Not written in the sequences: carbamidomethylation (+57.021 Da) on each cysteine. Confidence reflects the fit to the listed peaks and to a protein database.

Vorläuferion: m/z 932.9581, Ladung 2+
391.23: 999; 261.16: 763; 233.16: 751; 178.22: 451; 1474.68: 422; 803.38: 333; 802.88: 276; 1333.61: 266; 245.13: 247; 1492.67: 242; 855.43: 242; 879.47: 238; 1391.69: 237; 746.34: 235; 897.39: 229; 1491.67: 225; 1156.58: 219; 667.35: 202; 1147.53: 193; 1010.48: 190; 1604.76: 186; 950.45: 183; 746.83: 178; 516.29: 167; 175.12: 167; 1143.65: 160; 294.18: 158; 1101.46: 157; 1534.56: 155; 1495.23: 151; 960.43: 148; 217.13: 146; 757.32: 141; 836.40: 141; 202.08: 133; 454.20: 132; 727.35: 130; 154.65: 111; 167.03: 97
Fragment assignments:
ion	m/z
y2	294.18
y3	391.23
y5	667.35
y7	897.39
y8	1010.48
y9	1147.53
y11	1333.61
y13	1491.67
y13 2+	746.34
y14	1604.76
y14 2+	802.88
b2	261.16
b8	855.43
b13	1474.68
a2	233.16
internal PF-CO	217.13
internal PF	245.13
y14 2+ M+1	803.38
y13 M+1	1492.67
Likeliest peptide: IFIGTGEHIDDFEPFK
Match probability: 99%
Mass error: -1.4 ppm
Bond coverage: 9 of 15
From protein: Signal recognition particle subunit SRP54 (SRP54, P61011)
Position in protein: 271-286
Organism: Homo sapiens
Observed mass: 1863.902 Da

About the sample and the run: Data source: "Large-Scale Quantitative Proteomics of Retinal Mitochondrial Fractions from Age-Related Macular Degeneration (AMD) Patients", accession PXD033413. The sample derives from Homo sapiens. Sample conditions: material: retinal pigment epithelium, organelle-enriched fraction; clinical group: early AMD (Minnesota Grading System stage 2). The digesting enzyme was trypsin. Instrument: Orbitrap Fusion Lumos.